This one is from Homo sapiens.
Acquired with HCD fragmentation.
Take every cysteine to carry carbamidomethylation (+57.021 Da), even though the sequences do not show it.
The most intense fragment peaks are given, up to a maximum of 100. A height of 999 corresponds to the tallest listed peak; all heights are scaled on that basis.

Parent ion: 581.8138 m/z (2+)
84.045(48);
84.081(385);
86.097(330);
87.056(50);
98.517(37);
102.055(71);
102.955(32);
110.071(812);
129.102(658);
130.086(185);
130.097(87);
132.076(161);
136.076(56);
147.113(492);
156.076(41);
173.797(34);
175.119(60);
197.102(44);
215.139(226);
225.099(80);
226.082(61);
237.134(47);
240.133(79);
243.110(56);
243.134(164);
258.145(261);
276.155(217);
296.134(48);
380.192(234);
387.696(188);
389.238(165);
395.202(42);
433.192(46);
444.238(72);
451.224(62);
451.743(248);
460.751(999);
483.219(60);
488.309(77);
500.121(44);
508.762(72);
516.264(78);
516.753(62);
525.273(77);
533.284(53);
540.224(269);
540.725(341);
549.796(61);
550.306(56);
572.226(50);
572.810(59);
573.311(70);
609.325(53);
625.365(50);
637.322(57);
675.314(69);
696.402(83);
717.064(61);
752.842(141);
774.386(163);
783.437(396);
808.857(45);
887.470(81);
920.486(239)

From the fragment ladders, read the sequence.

Precursor at m/z 581.8138 and 2+, hence neutral mass 1161.613 Da.

Starting from water plus a proton (19.018), the y series reads from the C-terminus:
y1 147.113: +128.095 = K
y2 276.155: +129.042 = E
y3 389.238: +113.083 = L/I
y4 488.309: +99.071 = V
y5 625.365: +137.056 = H
y6 696.402: +71.037 = A
y7 783.437: +87.035 = S
y8 920.486: +137.049 = H
How far from the last y ion to MH+? 242.13 = a gap that may be E + L/I, or K + N (this step gives no order)

From a start of one proton (1.007), the b ions read from the N-terminal end:
b2 243.134: +242.127 = a gap that may be E + L/I, or K + N (this step gives no order)
b3 380.192: +137.058 = H
b 675.314: +295.122 = an unresolved gap
b 774.386: +99.072 = V
b 887.470: +113.084 = L/I
MH+ - H2O - last b ion: 257.14 = a gap that may be E + K, or R + T (this step gives no order)

The steps fix (242.127 Da)HSAHVLEK, where a mass stands for residues that they leave open. Any L could be I.

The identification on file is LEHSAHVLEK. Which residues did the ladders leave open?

Gap 242.127 -> LE (242.127)
The whole peptide comes to 1161.614 Da, against 1161.613 measured.

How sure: very high
Fragment matches: Imm-E-H2O 84.045, Imm-K-NH3 84.081, Imm-L/I 86.097, Imm-E 102.055, Imm-H 110.071, y1-H2O 129.102, y1-NH3 130.086, y1 147.113, internal HS-CO 197.102, a2 215.139, internal HS 225.099, internal HV 237.134, b2 243.134, y2-H2O 258.145, y2 276.155, internal HSA 296.134, b3 380.192, b7^2 387.696, y3 389.238, internal SAHV 395.202, internal HSAH 433.192, b8^2 444.238, y8-H2O^2 451.743, y8^2 460.751, y4 488.309, b9^2 508.762, y9-H2O^2 516.264, y9-NH3^2 516.753, y9^2 525.273, p-H2O^2 572.810, p-H2O^2+i 573.311, y5 625.365, b6 675.314, y6 696.402, b7 774.386, y7 783.437, b8 887.470, y8 920.486